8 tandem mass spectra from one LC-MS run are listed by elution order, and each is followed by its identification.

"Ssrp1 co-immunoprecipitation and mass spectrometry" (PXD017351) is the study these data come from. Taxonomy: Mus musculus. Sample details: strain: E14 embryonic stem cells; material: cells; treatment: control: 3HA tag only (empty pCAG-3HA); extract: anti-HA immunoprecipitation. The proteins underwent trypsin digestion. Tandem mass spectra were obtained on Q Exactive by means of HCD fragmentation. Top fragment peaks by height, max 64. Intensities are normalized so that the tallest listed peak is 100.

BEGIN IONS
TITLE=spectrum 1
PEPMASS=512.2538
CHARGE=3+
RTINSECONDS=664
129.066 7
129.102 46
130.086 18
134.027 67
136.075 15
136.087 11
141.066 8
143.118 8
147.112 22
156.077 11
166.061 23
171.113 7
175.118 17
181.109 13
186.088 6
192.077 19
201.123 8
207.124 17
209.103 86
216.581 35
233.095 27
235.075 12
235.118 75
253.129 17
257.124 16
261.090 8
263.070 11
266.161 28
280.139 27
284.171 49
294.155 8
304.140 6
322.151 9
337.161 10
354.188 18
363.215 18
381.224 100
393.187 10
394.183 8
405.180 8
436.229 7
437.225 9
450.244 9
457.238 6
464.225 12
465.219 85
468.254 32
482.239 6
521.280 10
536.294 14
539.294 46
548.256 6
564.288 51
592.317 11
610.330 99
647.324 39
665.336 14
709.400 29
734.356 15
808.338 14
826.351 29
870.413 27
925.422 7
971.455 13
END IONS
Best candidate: AHAGQVTC[+58.0055]VAASPHK
Chance of being right: 0.90
From protein: Methylosome protein WDR77 (Wdr77, Q99J09); Measured neutral mass: 1533.740 Da
Interpreted peaks: 147.11 is y(1), 284.17 is y(2), 381.22 is y(3), 468.25 is y(4), 539.29 is y(5), 610.33 is y(6), 709.40 is y(7), 870.41 is y(8), 971.46 is y(9), 209.10 is b(2), 280.14 is b(3), 337.16 is b(4), 465.22 is b(5), 564.29 is b(6), 665.34 is b(7), 826.35 is b(8), 925.42 is b(9), 129.10 is y(1)-H2O, 130.09 is y(1)-NH3, 266.16 is y(2)-H2O, 363.22 is y(3)-H2O, 450.24 is y(4)-H2O, 521.28 is y(5)-H2O, 592.32 is y(6)-H2O, 647.32 is b(7)-H2O, 808.34 is b(8)-H2O, 181.11 is a(2), 437.23 is a(5), 536.29 is a(6), 129.07 is internal AG, 143.12 is internal VA-CO, 171.11 is internal VA, 186.09 is internal GQ, 201.12 is internal VT, 207.12 is internal PH-CO, 233.10 is internal C[+58.0055]V-CO, 235.08 is internal TC[+58.0055]-CO, 235.12 is internal PH, 257.12 is internal AGQ, 261.09 is internal C[+58.0055]V, 263.07 is internal TC[+58.0055], 304.14 is internal SPH-H2O, 322.15 is internal SPH, 393.19 is internal ASPH, 394.18 is internal HAGQ

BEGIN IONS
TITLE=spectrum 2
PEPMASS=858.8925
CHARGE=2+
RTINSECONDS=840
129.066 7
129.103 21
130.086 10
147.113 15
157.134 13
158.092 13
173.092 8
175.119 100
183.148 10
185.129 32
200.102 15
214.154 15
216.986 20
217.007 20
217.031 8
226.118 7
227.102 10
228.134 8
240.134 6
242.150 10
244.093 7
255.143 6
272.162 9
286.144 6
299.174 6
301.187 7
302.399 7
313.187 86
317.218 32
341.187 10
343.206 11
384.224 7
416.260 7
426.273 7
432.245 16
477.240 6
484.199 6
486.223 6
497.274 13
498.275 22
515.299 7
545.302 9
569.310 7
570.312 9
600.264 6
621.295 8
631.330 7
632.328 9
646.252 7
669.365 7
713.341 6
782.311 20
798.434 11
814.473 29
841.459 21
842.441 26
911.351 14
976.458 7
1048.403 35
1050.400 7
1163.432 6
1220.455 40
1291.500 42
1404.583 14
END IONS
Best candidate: LAQIAGDHEC[+58.0055]GSSSQR
Chance of being right: 0.90
From protein: Inner nuclear membrane protein Man1 (Lemd3, Q9WU40); Measured neutral mass: 1715.770 Da
Interpreted peaks: 175.12 is y(1), 477.24 is y(4), 621.30 is y(6), 782.31 is y(7), 911.35 is y(8), 1048.40 is y(9), 1163.43 is y(10), 1220.46 is y(11), 1291.50 is y(12), 646.25 is y(12)++, 1404.58 is y(13), 185.13 is b(2), 313.19 is b(3), 426.27 is b(4), 669.37 is b(7), 158.09 is y(1)-NH3, 157.13 is a(2), 129.07 is internal AG, 200.10 is internal AQ, 214.15 is internal QI-CO, 242.15 is internal QI, 244.09 is internal AGD, 384.22 is internal AQIA

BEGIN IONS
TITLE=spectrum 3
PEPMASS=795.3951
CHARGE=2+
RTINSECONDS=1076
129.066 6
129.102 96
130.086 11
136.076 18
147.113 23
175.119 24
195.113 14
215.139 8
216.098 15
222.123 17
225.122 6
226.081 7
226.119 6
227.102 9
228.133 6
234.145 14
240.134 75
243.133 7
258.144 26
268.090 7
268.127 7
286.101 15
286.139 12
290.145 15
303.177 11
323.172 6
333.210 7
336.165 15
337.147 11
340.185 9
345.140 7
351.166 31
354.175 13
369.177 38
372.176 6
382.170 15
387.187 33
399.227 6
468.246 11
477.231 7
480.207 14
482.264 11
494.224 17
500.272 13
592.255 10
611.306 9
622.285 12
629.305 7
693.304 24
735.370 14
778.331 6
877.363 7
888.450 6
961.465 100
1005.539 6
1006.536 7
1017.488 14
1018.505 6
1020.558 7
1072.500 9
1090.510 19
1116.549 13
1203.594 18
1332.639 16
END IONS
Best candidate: EKELEPELQC[+58.0055]SVK
Chance of being right: 0.90
From protein: LINE-1 type transposase domain-containing protein 1 (L1td1, Q587J6); Measured neutral mass: 1588.776 Da
Interpreted peaks: 147.11 is y(1), 333.21 is y(3), 494.22 is y(4), 622.29 is y(5), 735.37 is y(6), 961.47 is y(8), 1090.51 is y(9), 1203.59 is y(10), 1332.64 is y(11), 258.14 is b(2), 387.19 is b(3), 500.27 is b(4), 129.10 is y(1)-H2O, 130.09 is y(1)-NH3, 1072.50 is y(9)-H2O, 240.13 is b(2)-H2O, 369.18 is b(3)-H2O, 482.26 is b(4)-H2O, 611.31 is b(5)-H2O, 215.14 is internal EL-CO, 225.12 is internal EL-H2O, 227.10 is internal EP, 243.13 is internal EL, 340.19 is internal LEP, 372.18 is internal ELE, 468.25 is internal PELQ

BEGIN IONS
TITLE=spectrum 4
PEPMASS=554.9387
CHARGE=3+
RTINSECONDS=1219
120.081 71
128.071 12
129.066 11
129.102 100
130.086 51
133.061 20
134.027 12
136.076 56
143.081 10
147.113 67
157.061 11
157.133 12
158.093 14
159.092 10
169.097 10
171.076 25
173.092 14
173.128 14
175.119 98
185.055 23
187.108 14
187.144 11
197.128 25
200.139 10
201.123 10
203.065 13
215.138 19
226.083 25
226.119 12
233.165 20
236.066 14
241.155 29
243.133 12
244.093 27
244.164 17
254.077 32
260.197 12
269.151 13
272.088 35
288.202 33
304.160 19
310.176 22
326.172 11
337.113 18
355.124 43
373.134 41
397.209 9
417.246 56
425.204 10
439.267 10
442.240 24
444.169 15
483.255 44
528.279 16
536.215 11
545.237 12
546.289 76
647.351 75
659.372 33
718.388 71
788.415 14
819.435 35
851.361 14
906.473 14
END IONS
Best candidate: AKDTIC[+58.0055]ANELEIER
Chance of being right: 0.90
From protein: Centrosomal protein of 63 kDa (Cep63, Q3UPP8); Measured neutral mass: 1661.794 Da
Interpreted peaks: 175.12 is y(1), 304.16 is y(2), 417.25 is y(3), 546.29 is y(4), 659.37 is y(5), 788.42 is y(6), 200.14 is b(2), 158.09 is y(1)-NH3, 528.28 is y(4)-H2O

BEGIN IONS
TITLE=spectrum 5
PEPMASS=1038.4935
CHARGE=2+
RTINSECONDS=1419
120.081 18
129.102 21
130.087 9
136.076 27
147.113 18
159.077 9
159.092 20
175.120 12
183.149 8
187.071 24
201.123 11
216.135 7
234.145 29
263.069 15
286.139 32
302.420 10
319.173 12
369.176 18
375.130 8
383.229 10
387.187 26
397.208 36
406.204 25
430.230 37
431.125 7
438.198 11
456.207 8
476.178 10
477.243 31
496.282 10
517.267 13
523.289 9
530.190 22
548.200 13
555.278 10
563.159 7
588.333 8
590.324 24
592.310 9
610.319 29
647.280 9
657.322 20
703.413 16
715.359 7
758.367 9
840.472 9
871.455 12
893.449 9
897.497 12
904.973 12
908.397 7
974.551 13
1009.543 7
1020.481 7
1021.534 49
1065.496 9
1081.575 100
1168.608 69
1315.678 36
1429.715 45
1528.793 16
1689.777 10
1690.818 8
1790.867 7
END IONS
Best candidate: DAVTC[+58.0055]VNFSPSGHLLASGSR
Chance of being right: 0.90
From protein: POC1 centriolar protein homolog A (Poc1a, Q8JZX3); Measured neutral mass: 2074.972 Da
Interpreted peaks: 175.12 is y(1), 319.17 is y(3), 406.20 is y(4), 477.24 is y(5), 590.32 is y(6), 703.41 is y(7), 840.47 is y(8), 897.50 is y(9), 1081.58 is y(11), 1168.61 is y(12), 1315.68 is y(13), 1429.72 is y(14), 715.36 is y(14)++, 1528.79 is y(15), 1689.78 is y(16), 1790.87 is y(17), 187.07 is b(2), 286.14 is b(3), 387.19 is b(4), 548.20 is b(5), 647.28 is b(6), 908.40 is b(8), 369.18 is b(4)-H2O, 530.19 is b(5)-H2O, 159.08 is a(2), 201.12 is internal VT, 263.07 is internal TC[+58.0055], 375.13 is internal C[+58.0055]VN, 476.18 is internal TC[+58.0055]VN, 120.08 is F immonium

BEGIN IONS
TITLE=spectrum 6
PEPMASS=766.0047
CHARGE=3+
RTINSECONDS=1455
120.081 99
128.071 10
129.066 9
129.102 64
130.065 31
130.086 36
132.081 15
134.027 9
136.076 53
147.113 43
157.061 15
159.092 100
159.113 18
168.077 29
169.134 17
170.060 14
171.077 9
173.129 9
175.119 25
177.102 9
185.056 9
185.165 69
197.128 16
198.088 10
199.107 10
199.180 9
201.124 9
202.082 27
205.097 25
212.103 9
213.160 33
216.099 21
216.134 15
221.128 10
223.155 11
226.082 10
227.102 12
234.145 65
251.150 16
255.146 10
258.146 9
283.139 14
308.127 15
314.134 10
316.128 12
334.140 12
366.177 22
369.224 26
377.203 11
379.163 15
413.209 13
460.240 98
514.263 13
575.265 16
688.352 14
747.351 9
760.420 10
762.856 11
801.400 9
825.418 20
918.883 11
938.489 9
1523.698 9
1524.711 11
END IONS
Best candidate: FGEC[+58.0055]SNKEC[+58.0055]PFLHIDPESK
Chance of being right: 0.90
Measured neutral mass: 2294.992 Da
Interpreted peaks: 147.11 is y(1), 234.15 is y(2), 460.24 is y(4), 575.27 is y(5), 688.35 is y(6), 825.42 is y(7), 413.21 is y(7)++, 938.49 is y(8), 205.10 is b(2), 334.14 is b(3), 918.88 is b(15)++, 129.10 is y(1)-H2O, 130.09 is y(1)-NH3, 216.13 is y(2)-H2O, 316.13 is b(3)-H2O, 177.10 is a(2), 314.13 is internal PES, 366.18 is internal HID, 120.08 is F immonium

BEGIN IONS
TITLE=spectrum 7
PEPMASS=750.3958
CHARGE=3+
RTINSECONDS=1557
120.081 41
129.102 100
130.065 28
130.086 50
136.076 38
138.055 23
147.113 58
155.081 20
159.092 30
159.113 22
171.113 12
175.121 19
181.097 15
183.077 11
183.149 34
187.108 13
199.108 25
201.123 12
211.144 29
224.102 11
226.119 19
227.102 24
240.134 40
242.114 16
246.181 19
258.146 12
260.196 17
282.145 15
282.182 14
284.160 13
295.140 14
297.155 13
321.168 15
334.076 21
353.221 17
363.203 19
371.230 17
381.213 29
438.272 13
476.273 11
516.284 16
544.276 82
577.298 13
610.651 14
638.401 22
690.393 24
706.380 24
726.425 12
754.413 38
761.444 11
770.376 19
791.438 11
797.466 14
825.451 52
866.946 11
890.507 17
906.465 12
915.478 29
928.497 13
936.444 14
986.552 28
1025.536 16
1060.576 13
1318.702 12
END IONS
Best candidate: EKLC[+58.0055]FLDKVEPQATISEIK
Chance of being right: 0.90
From protein: Very-long-chain enoyl-CoA reductase (Tecr, Q9CY27); Measured neutral mass: 2248.166 Da
Interpreted peaks: 147.11 is y(1), 260.20 is y(2), 476.27 is y(4), 761.44 is y(7), 986.55 is y(9), 1060.58 is y(18)++, 258.15 is b(2), 371.23 is b(3), 129.10 is y(1)-H2O, 130.09 is y(1)-NH3, 240.13 is b(2)-H2O, 353.22 is b(3)-H2O, 297.16 is internal PQA, 120.08 is F immonium

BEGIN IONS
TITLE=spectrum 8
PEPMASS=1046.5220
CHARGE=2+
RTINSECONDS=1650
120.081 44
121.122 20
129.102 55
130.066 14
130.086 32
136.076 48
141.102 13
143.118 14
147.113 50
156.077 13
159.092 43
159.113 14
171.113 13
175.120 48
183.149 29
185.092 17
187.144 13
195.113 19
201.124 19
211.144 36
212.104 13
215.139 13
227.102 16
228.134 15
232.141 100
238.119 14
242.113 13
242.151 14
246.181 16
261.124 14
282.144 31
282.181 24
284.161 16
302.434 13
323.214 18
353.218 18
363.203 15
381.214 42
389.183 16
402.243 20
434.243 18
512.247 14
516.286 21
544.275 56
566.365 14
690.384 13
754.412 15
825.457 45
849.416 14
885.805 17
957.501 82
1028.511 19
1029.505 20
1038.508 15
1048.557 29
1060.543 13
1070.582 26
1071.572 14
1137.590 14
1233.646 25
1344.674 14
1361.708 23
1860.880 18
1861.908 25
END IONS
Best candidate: VAASC[+58.0055]GAIQYIPTELDQVR
Chance of being right: 0.90
From protein: Eukaryotic translation initiation factor 3 subunit M (Eif3m, Q99JX4); Measured neutral mass: 2091.029 Da
Interpreted peaks: 175.12 is y(1), 402.24 is y(3), 957.50 is y(8), 1070.58 is y(9), 1233.65 is y(10), 1361.71 is y(11), 171.11 is b(2), 242.15 is b(3), 1344.67 is y(11)-NH3, 143.12 is a(2), 136.08 is Y immonium